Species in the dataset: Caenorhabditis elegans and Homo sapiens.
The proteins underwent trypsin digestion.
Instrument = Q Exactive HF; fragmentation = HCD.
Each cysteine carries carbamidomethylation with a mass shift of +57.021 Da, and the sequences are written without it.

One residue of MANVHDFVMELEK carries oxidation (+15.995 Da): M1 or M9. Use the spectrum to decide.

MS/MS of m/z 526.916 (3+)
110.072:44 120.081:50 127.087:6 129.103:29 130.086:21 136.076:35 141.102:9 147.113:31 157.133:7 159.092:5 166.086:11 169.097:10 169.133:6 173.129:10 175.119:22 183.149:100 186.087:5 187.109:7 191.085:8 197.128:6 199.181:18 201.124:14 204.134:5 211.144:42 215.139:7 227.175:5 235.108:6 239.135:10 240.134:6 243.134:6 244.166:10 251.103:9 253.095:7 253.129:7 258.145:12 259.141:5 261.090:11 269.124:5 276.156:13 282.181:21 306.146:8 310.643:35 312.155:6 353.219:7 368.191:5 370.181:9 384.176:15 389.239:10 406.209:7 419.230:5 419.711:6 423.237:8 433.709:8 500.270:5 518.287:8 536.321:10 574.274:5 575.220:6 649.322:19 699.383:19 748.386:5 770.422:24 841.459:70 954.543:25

Checked against y9++ at 574.274, y5 at 649.322 and y6 at 748.386: M1 fits, no fit for M9. M[+15.9949]ANVHDFVMELEK, modified at M1.

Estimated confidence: 99%
Fragment matches:
* 110.072 = immonium H
* 120.081 = immonium F
* 129.103 = y1-H2O
* 130.086 = y1-NH3
* 147.113 = y1
* 191.085 = a2
* 258.145 = y2-H2O
* 269.124 = b3-CH4SO
* 276.156 = y2
* 368.191 = b4-CH4SO
* 389.239 = y3
* 500.270 = y4-H2O
* 518.287 = y4
* 574.274 = y9++
* 649.322 = y5
* 748.386 = y6